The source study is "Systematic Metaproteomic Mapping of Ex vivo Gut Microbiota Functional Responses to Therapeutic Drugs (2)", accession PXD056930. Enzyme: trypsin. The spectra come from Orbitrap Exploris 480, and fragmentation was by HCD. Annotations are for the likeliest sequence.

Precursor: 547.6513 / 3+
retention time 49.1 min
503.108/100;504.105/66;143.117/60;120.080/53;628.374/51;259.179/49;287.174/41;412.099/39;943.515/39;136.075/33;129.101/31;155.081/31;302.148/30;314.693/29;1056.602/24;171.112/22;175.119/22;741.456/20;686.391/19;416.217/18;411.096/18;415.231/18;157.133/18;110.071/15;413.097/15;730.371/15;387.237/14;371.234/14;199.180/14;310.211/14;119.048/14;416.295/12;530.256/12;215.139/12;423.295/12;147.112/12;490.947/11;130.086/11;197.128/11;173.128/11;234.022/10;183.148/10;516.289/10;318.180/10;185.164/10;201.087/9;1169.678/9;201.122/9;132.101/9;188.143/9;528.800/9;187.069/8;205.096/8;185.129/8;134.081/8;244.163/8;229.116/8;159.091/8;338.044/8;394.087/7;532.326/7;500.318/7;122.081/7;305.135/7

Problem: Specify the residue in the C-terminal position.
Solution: R, that is, arginine.

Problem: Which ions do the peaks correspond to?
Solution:
175.119	y1 +R
416.295	y3 +KL
628.374	y5 +PD
314.693	y5²⁺
741.456	y6 +L
371.234	y6²⁺
943.515	y8 +SD
1056.602	y9 +L
528.800	y9²⁺
1169.678	y10 +L
490.947	y13³⁺ +PGF
171.112	b2 +AV
143.117	a2
302.148	internal-PGF
318.180	internal-GFL
415.231	internal-PGFL
120.080	F immonium

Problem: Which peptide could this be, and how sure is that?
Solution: AVPGFLLSDLPDKLR
Posterior probability: 0.99